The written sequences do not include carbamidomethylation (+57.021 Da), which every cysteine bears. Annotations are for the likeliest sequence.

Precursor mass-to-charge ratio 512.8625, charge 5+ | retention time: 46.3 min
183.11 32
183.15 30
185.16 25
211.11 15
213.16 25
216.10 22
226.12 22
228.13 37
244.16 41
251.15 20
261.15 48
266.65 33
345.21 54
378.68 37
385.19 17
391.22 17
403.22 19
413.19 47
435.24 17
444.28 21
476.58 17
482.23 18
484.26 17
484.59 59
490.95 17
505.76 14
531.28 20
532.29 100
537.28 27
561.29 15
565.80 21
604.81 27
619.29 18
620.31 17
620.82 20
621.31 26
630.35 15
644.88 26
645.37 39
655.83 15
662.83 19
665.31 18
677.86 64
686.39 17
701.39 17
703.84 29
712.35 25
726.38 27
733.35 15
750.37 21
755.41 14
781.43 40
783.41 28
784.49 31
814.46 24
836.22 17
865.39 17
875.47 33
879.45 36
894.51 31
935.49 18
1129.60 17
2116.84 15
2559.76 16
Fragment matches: 345.21: y_3 | 531.28: y_5 | 879.45: y_8 | 1129.60: y_10 | 677.86: y_12++ | 726.38: y_13++ | 484.59: y_13+++ | 783.41: y_15++ | 561.29: b_16+++ | 620.82: y_11-NH3++ | 865.39: b_8-NH3 | 216.10: a_2 | 228.13: internal IGG
Proposed peptide: NEVHPFASIGGPPQHLGYKGEPTK, 90%
Mods: none; Error: -4.3 ppm; Cleavages seen: 7 of 23; From protein: Acyl-[acyl-carrier-protein]--UDP-N-acetylglucosamine O-acyltransferase (lpxA, A0A0K2GG54); Protein positions: 55-78; Taxon: Nitrospira moscoviensis

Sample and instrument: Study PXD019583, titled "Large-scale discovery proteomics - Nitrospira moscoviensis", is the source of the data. The biological source of the sample is Nitrospira moscoviensis. The sample: run type: fraction series; strain: M-1; genome: NZ_CP011801.1; material: cells; medium: NOB mineral salts medium with nitrite; setting: membrane bioreactor, steady state; extract: soluble protein fraction, high pH reversed-phase fractionated; fraction: high pH fraction 6. Protease: trypsin. The mass spectrometer used for acquisition was Q Exactive.